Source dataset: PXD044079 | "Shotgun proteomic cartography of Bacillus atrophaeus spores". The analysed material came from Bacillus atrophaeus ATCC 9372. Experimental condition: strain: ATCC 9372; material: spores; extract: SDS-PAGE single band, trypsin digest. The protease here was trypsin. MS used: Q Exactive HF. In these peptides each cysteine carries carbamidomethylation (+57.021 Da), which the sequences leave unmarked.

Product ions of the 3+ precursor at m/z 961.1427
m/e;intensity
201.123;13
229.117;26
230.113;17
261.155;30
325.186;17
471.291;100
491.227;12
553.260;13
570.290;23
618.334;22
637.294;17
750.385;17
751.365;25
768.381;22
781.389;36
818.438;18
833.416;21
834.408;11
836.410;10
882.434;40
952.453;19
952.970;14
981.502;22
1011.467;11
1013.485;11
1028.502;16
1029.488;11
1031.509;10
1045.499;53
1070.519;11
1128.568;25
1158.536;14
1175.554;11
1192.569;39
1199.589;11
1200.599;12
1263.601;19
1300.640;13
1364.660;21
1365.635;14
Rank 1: VELNNPTPYFTQLTAFYTYM(+15.99)PINK
ID confidence: secure, 99%
Chemical formula: C135H197N29O39S
Precursor mass error: +0.6 ppm
Share of listed intensity explained: 75%
Cleavages seen: 12 of 23
Organism: Bacillus atrophaeus
Neutral mass: 2880.406 Da
Order not shown by the fragments: V1-E2, L3-N5, P6-T7, P8-Y9, F10-L13, Y19-M20, P21-I22, N23-K24
Annotation: [(201.12, "a2"), (229.12, "b2"), (230.11, "TQ internal"), (261.16, "y2"), (325.19, "PIN internal"), (471.29, "y4"), (553.26, "b5-NH3"), (570.29, "b5"), (637.29, "PYFTQ internal"), (750.39, "b7-H2O"), (751.37, "b7-NH3"), (768.38, "b7"), (781.39, "y6"), (818.44, "y7-CH4SO"), (882.43, "y7"), (981.50, "y8-CH4SO"), (1011.47, "b9-NH3"), (1028.50, "b9"), (1045.50, "y8"), (1128.57, "y9-CH4SO"), (1158.54, "b10-NH3"), (1192.57, "y9"), (1263.60, "y10"), (1364.66, "y11")]